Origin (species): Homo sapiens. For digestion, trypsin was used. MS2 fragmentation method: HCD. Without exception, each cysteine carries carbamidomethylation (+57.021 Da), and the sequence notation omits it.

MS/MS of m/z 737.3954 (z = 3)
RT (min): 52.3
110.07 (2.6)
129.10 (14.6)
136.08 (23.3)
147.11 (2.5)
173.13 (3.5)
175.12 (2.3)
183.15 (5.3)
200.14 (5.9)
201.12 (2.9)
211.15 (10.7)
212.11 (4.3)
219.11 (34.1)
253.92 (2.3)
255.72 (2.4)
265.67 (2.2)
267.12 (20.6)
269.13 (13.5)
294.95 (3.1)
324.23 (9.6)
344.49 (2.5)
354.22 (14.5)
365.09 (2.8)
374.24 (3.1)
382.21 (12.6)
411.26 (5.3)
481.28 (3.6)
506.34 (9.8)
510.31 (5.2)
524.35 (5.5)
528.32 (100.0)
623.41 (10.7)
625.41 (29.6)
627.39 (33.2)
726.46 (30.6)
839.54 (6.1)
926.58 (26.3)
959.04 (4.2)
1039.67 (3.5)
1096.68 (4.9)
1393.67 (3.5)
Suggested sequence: YMDNDYAKLGLSLVVPGGGIK (90%)
PTMs: none
Mass error: +8.6 ppm
Intensity explained: 64%
Cleavages seen: 9 of 20
Taxon: Homo sapiens
Precursor neutral mass: 2209.164 Da
Residues the ladder does not order: Y1-L9, P16-G17, G18-I20
Assignments: 129.10: y1-H2O, 136.08: Y immonium, 147.11: y1, 173.13: int(LS-CO), 200.14: int(AK), 201.12: int(LS), 212.11: int(PGG), 267.12: a2, 269.13: int(PGGG), 374.24: y4, 382.21: int(PGGGI), 528.32: y6, 627.39: y7, 726.46: y8, 839.54: y9, 926.58: y10, 1039.67: y11, 1096.68: y12